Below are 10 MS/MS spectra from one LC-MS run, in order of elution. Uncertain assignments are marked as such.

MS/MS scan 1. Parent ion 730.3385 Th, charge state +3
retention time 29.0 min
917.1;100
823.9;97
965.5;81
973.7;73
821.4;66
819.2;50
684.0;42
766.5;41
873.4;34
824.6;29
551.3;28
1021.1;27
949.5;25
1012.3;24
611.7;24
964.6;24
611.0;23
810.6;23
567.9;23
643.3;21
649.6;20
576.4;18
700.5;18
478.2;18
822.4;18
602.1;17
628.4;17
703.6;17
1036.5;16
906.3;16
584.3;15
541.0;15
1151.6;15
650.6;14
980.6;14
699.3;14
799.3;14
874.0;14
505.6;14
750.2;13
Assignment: NKGTNIYC(cam)EASQGNVSEGMK with an M+2 precursor 85%
Intensity explained: 29%
From protein: Oncostatin-M-specific receptor subunit beta (OSMR, Q99650)
Species: Homo sapiens
Measured neutral mass: 2187.994 Da (M+2 peak)
Fragment annotation:
* 821.4 = y8
* 819.2 = b15^2
* 684.0 = b12^2
* 551.3 = y5
* 1021.1 = b19^2
* 949.5 = y9
* 576.4 = b10^2
* 822.4 = y8 iso1
* 628.4 = b6
* 1036.5 = y10
* 541.0 = b9^2
* 1151.6 = b10

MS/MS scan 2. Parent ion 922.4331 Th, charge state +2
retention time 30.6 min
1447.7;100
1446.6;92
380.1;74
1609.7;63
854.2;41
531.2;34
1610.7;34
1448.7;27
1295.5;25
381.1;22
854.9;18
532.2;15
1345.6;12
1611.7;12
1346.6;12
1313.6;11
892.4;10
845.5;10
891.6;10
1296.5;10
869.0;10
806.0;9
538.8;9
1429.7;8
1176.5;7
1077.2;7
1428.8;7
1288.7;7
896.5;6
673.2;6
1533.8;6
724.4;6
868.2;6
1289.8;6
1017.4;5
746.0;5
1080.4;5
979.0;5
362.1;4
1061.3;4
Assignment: HPYTGPSC(cam)SQVVPVC(cam)R 90%
Intensity explained: 75%
From protein: Factor VII-activating protease (HABP2, Q14520)
Species: Homo sapiens
Measured neutral mass: 1842.852 Da
Fragment annotation:
* 1447.7 = y13 iso1
* 1446.6 = y13
* 380.1 = b3-18
* 1609.7 = y14
* 854.2 = y15^2
* 531.2 = y4
* 1610.7 = y14 iso1
* 1295.5 = b12-18
* 381.1 = b3-18 iso1
* 532.2 = y4 iso1
* 1345.6 = y12
* 1346.6 = y12 iso1
* 1313.6 = b12
* 1296.5 = b12-18 iso1
* 1429.7 = y13-17
* 1288.7 = y11
* 673.2 = y12^2
* 1289.8 = y11 iso1

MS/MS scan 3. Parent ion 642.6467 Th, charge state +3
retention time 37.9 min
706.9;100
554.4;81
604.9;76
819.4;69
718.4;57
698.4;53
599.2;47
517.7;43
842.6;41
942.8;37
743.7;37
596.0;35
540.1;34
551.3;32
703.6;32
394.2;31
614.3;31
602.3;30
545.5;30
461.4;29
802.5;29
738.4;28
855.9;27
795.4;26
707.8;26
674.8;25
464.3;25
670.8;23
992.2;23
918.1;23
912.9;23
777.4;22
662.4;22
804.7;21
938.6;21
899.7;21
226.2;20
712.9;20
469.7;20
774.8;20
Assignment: C(pyrocam)RGKEGWIHTVC(cam)INGR 35%
Measured neutral mass: 1924.918 Da
Fragment annotation:
* 554.4 = b9^2
* 604.9 = b10^2
* 819.4 = y7
* 718.4 = y6
* 614.3 = b5
* 545.5 = b9-18^2
* 802.5 = y7-17
* 469.7 = y8-18^2

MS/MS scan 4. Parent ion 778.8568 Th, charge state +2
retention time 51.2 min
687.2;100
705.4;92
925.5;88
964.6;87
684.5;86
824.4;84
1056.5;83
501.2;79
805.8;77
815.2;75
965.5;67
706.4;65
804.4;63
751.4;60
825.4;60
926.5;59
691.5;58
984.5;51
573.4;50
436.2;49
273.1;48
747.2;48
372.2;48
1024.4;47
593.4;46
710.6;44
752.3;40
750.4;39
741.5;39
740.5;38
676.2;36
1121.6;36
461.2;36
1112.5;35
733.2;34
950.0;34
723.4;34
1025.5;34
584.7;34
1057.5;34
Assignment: (fo)-FPVEMTHNHNFR 85%
Intensity explained: 37%
From protein: Heparin cofactor 2 (SERPIND1, P05546)
Species: Homo sapiens
Measured neutral mass: 1555.699 Da
Fragment annotation:
* 925.5 = y7
* 824.4 = y6
* 1056.5 = y8
* 501.2 = b4
* 926.5 = y7 iso1
* 691.5 = y11^2
* 984.5 = b8
* 573.4 = y4
* 436.2 = y3
* 273.1 = b2
* 372.2 = b3
* 593.4 = y9^2
* 1121.6 = b9
* 1057.5 = y8 iso1

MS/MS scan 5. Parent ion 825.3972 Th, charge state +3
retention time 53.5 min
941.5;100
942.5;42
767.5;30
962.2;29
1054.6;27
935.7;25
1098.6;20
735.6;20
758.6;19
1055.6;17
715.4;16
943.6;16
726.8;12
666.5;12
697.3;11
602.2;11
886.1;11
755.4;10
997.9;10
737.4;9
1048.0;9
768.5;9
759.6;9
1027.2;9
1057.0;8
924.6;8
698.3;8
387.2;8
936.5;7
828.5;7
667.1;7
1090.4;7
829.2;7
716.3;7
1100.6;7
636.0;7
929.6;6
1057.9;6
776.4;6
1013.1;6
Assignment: C(pyrocam)M(ox)ADKTLPEC(cam)SKLPNNVLQEK 35%
Measured neutral mass: 2473.170 Da
Fragment annotation:
* 941.5 = y8
* 942.5 = y8 iso1
* 767.5 = b13^2
* 1054.6 = y9
* 935.7 = y16^2
* 758.6 = b13-18^2
* 1055.6 = y9 iso1
* 715.4 = y12^2
* 1057.0 = y18^2
* 387.2 = y3-17
* 828.5 = y14^2

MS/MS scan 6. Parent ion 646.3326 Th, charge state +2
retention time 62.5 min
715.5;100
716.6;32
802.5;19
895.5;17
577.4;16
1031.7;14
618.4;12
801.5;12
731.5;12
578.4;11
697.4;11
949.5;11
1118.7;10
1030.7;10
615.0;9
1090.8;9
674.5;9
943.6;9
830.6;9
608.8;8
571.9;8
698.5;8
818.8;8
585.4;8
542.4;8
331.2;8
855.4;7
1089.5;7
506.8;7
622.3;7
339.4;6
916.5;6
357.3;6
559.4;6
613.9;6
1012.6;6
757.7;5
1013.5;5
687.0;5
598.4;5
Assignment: (fo)-MNFRPGVLSSR 80%
Measured neutral mass: 1290.651 Da
Fragment annotation:
* 715.5 = y7
* 716.6 = y7 iso1
* 802.5 = a7
* 577.4 = b4
* 618.4 = y6
* 731.5 = b6
* 697.4 = y7-18
* 1030.7 = b9
* 674.5 = b5
* 943.6 = b8
* 830.6 = b7
* 331.2 = y3-18
* 559.4 = b4-18
* 1012.6 = b9-18

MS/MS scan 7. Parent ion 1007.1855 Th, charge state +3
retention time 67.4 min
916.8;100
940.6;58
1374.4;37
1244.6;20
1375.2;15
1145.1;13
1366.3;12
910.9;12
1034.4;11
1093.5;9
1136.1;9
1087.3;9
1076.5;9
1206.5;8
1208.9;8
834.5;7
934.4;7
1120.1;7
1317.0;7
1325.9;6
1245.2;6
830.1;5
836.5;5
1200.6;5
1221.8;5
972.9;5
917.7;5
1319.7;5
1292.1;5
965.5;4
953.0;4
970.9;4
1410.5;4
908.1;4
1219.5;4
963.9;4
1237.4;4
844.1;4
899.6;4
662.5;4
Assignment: SLAPYAQDTQEKLNHQLEGLTFQMKK with an M+1 precursor 75% / SLAPYAQDTQEKLN(deam)HQLEGLTFQMKK 5% / SLAPYAQDTQ(deam)EKLNHQLEGLTFQMKK 5%
Deamidation and a 13C precursor both add about 1 Da.
From protein: Apolipoprotein A-IV (APOA4, P06727)
Species: Homo sapiens
Measured neutral mass: 3018.535 Da (M+1 peak)
Fragment annotation (top candidate):
* 916.8 = y23^3
* 940.6 = y24^3
* 1374.4 = y23^2
* 1244.6 = y21^2
* 1145.1 = y19^2
* 1034.4 = b18^2
* 1136.1 = y19-17^2 or y19-18^2
* 1087.3 = y18^2
* 1208.9 = y20^2
* 1325.9 = y22^2
* 908.1 = y15^2
* 844.1 = y14^2

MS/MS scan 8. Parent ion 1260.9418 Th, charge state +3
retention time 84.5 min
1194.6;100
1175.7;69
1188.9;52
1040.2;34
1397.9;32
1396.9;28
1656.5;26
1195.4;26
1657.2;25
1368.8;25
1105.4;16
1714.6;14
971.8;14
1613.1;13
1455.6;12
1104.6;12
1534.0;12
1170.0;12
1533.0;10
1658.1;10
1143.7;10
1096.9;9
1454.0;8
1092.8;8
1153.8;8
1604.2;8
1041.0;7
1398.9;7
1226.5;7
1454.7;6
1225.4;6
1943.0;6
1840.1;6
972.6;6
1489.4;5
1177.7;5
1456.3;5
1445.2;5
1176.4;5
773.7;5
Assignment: SLGPNSC(cam)SANGPGLYLIHGPN(deam)LYC(cam)YSDVEKLNAAK 45% / SLGPNSC(cam)SANGPGLYLIHGPNLYC(cam)YSDVEKLN(deam)AAK 30%
Localization is not certain.
Measured neutral mass: 3779.804 Da
Fragment annotation (top candidate):
* 1194.6 = y33^3
* 1175.7 = y32^3
* 1188.9 = b33^3
* 1040.2 = y18^2
* 1656.5 = y30^2
* 1368.8 = y24^2
* 971.8 = y17^2
* 1613.1 = y29^2
* 1455.6 = b27^2
* 1533.0 = y28^2
* 1096.9 = y19^2
* 1153.8 = y20^2
* 1604.2 = y29-18^2
* 1943.0 = y17
* 1445.2 = y26-18^2
* 773.7 = y7

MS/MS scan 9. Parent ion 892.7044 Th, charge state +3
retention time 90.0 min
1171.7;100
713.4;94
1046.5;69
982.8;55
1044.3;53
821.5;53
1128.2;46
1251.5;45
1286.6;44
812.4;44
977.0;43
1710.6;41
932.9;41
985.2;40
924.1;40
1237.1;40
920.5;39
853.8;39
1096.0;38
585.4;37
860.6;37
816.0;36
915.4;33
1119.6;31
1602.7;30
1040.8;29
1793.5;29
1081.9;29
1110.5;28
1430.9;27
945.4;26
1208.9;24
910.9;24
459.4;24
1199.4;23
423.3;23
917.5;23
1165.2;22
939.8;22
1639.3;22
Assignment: GN(-nh3)DDHWIVDTDYDTYAVQYSC(cam)R 65%
Measured neutral mass: 2675.091 Da
Fragment annotation:
* 1171.7 = b20^2
* 713.4 = y5
* 1046.5 = y8
* 982.8 = b17^2
* 821.5 = y13^2
* 1128.2 = b19^2
* 1251.5 = b21^2 or b11
* 812.4 = y6
* 932.9 = b16^2
* 985.2 = y16^2
* 924.1 = b16-18^2
* 920.5 = b8
* 585.4 = y4
* 816.0 = b14^2

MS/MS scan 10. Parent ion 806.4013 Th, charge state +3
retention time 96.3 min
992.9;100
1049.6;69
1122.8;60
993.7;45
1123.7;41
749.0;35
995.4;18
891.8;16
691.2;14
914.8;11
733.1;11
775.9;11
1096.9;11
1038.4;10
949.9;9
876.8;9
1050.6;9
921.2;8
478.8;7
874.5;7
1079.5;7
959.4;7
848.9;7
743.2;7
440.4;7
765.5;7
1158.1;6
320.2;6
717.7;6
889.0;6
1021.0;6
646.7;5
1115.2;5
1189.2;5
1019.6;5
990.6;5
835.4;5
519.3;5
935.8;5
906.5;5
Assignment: TAFISDFAVTADGN(deam)AFIGDIKDK 60%
Measured neutral mass: 2416.182 Da
Fragment annotation:
* 992.9 = y19^2
* 1049.6 = y20^2
* 1122.8 = y21^2
* 749.0 = y21^3
* 891.8 = y17^2 or b18-18^2
* 733.1 = b15-18^2 or y14^2
* 949.9 = y18^2
* 320.2 = b3
* 835.4 = b8-18

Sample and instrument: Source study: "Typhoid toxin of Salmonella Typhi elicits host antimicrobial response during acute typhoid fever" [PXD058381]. Species: Homo sapiens. Experimental condition: material: blood plasma, immunodepleted of 14 abundant proteins. The digest was prepared with trypsin. The instrument in this experiment was LTQ Orbitrap Elite; ions were fragmented by CID. Low-resolution MS/MS; allow 0.5 m/z on fragment masses.